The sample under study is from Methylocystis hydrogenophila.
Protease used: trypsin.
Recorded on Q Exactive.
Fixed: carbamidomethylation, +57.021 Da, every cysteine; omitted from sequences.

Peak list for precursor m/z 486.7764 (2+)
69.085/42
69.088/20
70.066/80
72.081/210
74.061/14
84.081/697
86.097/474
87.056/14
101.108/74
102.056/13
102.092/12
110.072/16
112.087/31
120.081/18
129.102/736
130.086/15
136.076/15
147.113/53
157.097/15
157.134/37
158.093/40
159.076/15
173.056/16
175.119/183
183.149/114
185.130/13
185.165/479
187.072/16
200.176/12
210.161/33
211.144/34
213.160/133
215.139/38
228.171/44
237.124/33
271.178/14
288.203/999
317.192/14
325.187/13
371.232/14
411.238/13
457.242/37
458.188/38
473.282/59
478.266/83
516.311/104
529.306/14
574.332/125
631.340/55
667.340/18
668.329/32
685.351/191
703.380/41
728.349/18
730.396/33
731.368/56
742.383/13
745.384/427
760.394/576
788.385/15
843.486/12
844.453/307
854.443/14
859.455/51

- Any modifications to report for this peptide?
  Nope.

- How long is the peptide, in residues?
  The peptide is 8 residues long.

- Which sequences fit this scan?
  KVNDLDIR
Confidence: near certain, 99%
Alternatives: none

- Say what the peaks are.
  - y1, 175.119
- y2, 288.203
- y4, 516.311
- y5, 631.340
- y6, 745.384
- y7, 844.453
- b2, 228.171
- b4, 457.242
- b6, 685.351
- y1-NH3, 158.093
- y2-NH3, 271.178
- b2-H2O, 210.161
- b2-NH3, 211.144
- b3-NH3, 325.187
- b6-H2O, 667.340
- b6-NH3, 668.329
- a1, 101.108
- a2, 200.176
- precursor-NH3++, 478.266
- int NDLD, 458.188
- Imm-V, 72.081
- Imm-K-NH3, 84.081
- Imm-L/I, 86.097
- Imm-N, 87.056
- Imm-R-NH3, 112.087